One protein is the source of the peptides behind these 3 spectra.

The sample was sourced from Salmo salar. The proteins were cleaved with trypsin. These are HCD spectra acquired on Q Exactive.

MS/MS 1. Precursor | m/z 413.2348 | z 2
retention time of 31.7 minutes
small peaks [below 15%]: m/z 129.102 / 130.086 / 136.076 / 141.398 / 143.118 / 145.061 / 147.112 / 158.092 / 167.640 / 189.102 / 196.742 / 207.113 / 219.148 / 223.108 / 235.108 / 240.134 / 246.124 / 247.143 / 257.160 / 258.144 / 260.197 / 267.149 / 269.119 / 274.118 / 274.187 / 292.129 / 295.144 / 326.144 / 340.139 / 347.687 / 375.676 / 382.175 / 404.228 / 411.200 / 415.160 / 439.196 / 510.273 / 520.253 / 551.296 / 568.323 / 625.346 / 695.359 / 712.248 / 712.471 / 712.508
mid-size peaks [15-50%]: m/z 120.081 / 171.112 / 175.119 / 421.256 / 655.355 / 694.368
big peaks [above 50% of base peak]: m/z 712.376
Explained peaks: 175.119 y1 +R; 274.187 y2 +V; 421.256 y3 +F; 568.323 y4 +F; 655.355 y5 +S; 712.376 y6 +G; 171.112 b2 +IG; 258.144 b3 +S; 158.092 y1-NH3; 257.160 y2-NH3; 551.296 y4-NH3; 694.368 y6-H2O; 347.687 y6-H2O^2; 240.134 b3-H2O; 143.118 a2; 404.228 p-H2O^2; 145.061 int. GS; 207.113 int. SF-CO; 219.148 int. FV-CO; 235.108 int. SF; 247.143 int. FV; 267.149 int. FF-CO; 274.118 int. GSF-H2O; 292.129 int. GSF; 295.144 int. FF; 382.175 int. SFF; 439.196 int. GSFF; 120.081 F immonium
Interpretation: IGSFFVR
Reliability: high, 99%

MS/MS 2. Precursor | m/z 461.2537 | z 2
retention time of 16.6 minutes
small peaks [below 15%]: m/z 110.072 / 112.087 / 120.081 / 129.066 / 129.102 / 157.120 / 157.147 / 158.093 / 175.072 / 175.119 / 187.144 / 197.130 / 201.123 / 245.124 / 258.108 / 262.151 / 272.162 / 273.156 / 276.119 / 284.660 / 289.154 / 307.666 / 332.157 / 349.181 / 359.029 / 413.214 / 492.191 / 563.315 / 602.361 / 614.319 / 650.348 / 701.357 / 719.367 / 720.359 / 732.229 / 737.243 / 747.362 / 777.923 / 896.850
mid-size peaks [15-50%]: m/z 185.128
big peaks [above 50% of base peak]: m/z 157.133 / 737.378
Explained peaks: 175.119 y1 +R; 262.151 y2 +S; 349.181 y3 +S; 563.315 y5 +TL; 650.348 y6 +S; 737.378 y7 +S; 185.128 b2 +AI; 272.162 b3 +S; 158.093 y1-NH3; 245.124 y2-NH3; 332.157 y3-NH3; 273.156 y5-H2O^2; 719.367 y7-H2O; 720.359 y7-NH3; 157.133 a2; 175.072 int. SS; 201.123 int. IS; 258.108 int. SST-H2O; 276.119 int. SST; 112.087 R-NH3 immonium
Interpretation: AISSTLSSR
Reliability: high, 99%

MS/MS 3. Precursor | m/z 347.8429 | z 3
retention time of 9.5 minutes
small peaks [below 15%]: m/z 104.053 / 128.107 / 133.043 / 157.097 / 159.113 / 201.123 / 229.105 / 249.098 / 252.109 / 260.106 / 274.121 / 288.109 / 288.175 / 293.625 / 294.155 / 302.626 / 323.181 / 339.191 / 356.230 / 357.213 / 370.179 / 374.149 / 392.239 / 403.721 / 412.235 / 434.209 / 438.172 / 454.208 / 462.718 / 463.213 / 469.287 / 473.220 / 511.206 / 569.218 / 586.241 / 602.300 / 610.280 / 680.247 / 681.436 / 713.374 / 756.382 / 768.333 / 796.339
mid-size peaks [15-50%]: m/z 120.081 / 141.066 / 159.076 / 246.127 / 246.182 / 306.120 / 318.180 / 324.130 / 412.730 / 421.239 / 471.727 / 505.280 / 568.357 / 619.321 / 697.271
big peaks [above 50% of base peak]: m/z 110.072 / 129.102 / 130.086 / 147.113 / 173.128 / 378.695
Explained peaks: 147.113 y1 +K; 246.182 y2 +V; 505.280 y4 +MQ; 619.321 y5 +N; 756.382 y6 +H; 378.695 y6^2; 471.727 y8^2 +GE; 157.097 b2 +VG; 796.339 b7; 130.086 y1-NH3; 356.230 y3-H2O; 357.213 y3-NH3; 602.300 y5-NH3; 370.179 y6-NH3^2; 434.209 y7-H2O^2; 462.718 y8-H2O^2; 463.213 y8-NH3^2; 129.102 a2; 252.109 int. HN; 260.106 int. MQ; 306.120 int. GEH-H2O; 324.130 int. GEH; 374.149 int. NMQ; 438.172 int. GEHN; 473.220 int. NMQV; 511.206 int. HNMQ; 104.053 M immonium; 110.072 H immonium
Interpretation: VGEHNMQVK
Reliability: high, 99%

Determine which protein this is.
Coagulation factor IX (f9b, A0A1S3RIB5).

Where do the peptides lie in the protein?
AISSTLSSR (180-188), IGSFFVR (325-331), VGEHNMQVK (332-340).

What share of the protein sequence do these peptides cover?
25/525 residues (5%).